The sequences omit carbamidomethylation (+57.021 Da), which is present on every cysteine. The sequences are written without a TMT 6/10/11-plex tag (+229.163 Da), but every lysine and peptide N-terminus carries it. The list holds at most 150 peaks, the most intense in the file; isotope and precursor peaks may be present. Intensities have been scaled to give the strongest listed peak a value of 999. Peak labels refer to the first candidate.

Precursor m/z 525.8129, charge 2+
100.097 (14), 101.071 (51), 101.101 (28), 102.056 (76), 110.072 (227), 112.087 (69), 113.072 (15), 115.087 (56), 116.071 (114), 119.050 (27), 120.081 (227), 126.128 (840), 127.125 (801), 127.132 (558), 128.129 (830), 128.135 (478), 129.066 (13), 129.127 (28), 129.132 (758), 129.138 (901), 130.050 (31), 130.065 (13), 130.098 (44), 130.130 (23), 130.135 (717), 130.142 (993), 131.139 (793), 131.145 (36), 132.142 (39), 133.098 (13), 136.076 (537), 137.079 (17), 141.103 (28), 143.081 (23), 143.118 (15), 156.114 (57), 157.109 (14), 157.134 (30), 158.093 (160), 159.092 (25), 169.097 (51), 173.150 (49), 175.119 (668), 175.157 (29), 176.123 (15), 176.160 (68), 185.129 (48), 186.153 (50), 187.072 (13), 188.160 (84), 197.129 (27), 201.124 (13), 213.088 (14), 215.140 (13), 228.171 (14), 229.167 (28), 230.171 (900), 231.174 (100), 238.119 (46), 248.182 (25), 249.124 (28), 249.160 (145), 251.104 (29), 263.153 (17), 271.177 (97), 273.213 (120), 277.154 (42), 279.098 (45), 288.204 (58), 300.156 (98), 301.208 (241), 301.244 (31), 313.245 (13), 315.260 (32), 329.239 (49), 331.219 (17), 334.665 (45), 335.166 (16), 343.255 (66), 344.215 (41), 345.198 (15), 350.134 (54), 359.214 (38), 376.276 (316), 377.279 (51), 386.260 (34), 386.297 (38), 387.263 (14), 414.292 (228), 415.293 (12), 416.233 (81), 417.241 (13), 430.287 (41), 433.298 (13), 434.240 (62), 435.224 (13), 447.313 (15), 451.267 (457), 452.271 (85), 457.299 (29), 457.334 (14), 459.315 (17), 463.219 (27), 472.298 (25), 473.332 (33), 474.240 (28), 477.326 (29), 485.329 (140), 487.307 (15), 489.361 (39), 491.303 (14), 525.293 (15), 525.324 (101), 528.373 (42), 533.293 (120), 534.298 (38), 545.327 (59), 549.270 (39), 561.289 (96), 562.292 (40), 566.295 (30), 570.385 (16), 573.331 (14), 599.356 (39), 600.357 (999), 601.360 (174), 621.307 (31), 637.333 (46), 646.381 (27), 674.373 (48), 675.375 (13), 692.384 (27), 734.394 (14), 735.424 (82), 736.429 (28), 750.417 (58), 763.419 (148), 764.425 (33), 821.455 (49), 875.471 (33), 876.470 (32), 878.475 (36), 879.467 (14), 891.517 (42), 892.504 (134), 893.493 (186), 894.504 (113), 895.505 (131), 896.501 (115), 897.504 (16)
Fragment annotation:
| m/z | ion |
|---|---|
| 112.087 | Imm-R-17 |
| 126.128 | reporter ion |
| 127.125 | reporter ion |
| 127.132 | reporter ion |
| 128.129 | reporter ion |
| 128.135 | reporter ion |
| 129.127 | reporter ion |
| 129.132 | reporter ion |
| 129.138 | reporter ion |
| 130.130 | reporter ion |
| 130.135 | reporter ion |
| 130.142 | reporter ion |
| 131.139 | reporter ion |
| 131.145 | reporter ion |
| 132.142 | reporter ion iso1 |
| 136.076 | Imm-Y |
| 137.079 | Imm-Y iso1 |
| 157.109 | y1-18 |
| 157.134 | int(IA-28) |
| 158.093 | y1-17 |
| 175.119 | y1 |
| 176.123 | y1 iso1 |
| 185.129 | int(IA) |
| 187.072 | int(AD) |
| 230.171 | cleaved tag |
| 231.174 | cleaved tag iso1 |
| 249.160 | int(YL-28) |
| 251.104 | int(DY-28) |
| 271.177 | y2-17 |
| 273.213 | a1 |
| 277.154 | int(YL) |
| 279.098 | int(DY) |
| 288.204 | y2 |
| 300.156 | int(IAD) |
| 301.208 | b1 |
| 350.134 | int(ADY) |
| 386.297 | a2 |
| 414.292 | b2 |
| 415.293 | b2 iso1 |
| 434.240 | y3-17 |
| 451.267 | y3 |
| 452.271 | y3 iso1 |
| 457.334 | a3 |
| 463.219 | int(IADY) |
| 485.329 | b3 |
| 549.270 | y4-17 |
| 566.295 | y4 |
| 600.357 | b4 |
| 601.360 | b4 iso1 |
| 637.333 | y5 |
| 735.424 | a5 |
| 736.429 | a5 iso1 |
| 750.417 | y6 |
| 763.419 | b5 |
| 764.425 | b5 iso1 |
Proposed peptide: AIADYLR (more likely than not); else ALADYIR (less likely)
The sequence fits with Ile and with Leu.

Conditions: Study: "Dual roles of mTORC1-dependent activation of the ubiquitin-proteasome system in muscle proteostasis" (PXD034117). Sample origin: Mus musculus. The sample: material: skeletal muscle. Enzyme: trypsin. The data come from Q Exactive HF.